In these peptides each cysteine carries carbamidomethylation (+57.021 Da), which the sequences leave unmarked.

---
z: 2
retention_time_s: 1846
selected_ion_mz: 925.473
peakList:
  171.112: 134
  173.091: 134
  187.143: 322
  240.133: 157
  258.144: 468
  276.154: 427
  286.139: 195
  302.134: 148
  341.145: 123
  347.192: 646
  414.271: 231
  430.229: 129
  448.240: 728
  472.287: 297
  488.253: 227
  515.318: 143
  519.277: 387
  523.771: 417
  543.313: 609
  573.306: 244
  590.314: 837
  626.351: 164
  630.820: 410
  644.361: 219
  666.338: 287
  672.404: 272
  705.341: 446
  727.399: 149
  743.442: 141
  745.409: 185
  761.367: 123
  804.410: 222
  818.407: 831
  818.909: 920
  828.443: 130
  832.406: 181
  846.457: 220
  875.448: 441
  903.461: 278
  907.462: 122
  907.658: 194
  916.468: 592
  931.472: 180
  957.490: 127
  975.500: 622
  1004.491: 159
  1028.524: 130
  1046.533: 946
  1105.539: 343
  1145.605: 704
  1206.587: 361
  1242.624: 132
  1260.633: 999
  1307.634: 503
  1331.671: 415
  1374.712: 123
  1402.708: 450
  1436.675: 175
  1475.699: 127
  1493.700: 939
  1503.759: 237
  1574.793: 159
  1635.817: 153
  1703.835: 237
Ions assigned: 276.154 [y2 +EK]; 347.192 [y3 +A]; 448.240 [y4 +T]; 519.277 [y5 +A]; 590.314 [y6 +A]; 705.341 [y7 +D]; 804.410 [y8 +V]; 875.448 [y9 +A]; 1004.491 [y10 +E]; 1105.539 [y11 +T]; 1206.587 [y12 +T]; 1307.634 [y13 +T]; 1436.675 [y14 +E]; 1493.700 [y15 +G]; 1635.817 [y16 +K[Methyl]]; 818.407 [y16++]; 414.271 [b4]; 543.313 [b5 +E]; 644.361 [b6 +T]; 745.409 [b7 +T]; 846.457 [b8 +T]; 975.500 [b9 +E]; 488.253 [b9++]; 1046.533 [b10 +A]; 523.771 [b10++]; 1145.605 [b11 +V]; 573.306 [b11++]; 1260.633 [b12 +D]; 630.820 [b12++]; 1331.671 [b13 +A]; 666.338 [b13++]; 1402.708 [b14 +A]; 1503.759 [b15 +T]; 1574.793 [b16 +A]; 1703.835 [b17 +E]; 258.144 [y2-H2O]; 430.229 [y4-H2O]; 1475.699 [y15-H2O]; 626.351 [b6-H2O]; 727.399 [b7-H2O]; 828.443 [b8-H2O]; 957.490 [b9-H2O]; 1028.524 [b10-H2O]; 1242.624 [b12-H2O]; 187.143 [a2]; 515.318 [a5]; 1374.712 [a14]; 916.468 [precursor-H2O++]; 171.112 [internal AV]; 173.091 [internal AT]; 286.139 [internal AVD]; 302.134 [internal TEA]; 818.909 [y16++ iso1]
Suggested sequence: TLK[Methyl]GETTTEAVDAATAEK
Est. probability: 0.90
Could also be: none
Formula: C77H132N20O32; Share of listed intensity explained: 90%; Bonds covered: 16 of 17; Source protein: Immunoglobulin G-binding protein G (spg, P06654); Location: 237-254; Organism: Streptococcus sp.; Order taken from the database: T1-L2

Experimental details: Species of origin: Homo sapiens. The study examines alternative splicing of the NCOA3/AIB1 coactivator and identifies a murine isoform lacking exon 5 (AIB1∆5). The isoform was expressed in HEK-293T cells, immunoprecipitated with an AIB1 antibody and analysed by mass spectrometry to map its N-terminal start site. Sample details: strain: HEK-293T; material: cells; genotype: transient overexpression of murine AIB1 exon 5 skipped isoform (AIB1∆5); time: 24 h after transfection; treatment: pull-down with anti-AIB1 antibody; extract: AIB1 immunoprecipitate. The protein sample was treated with trypsin for digestion. Data were collected with HCD fragmentation on Orbitrap Fusion Lumos.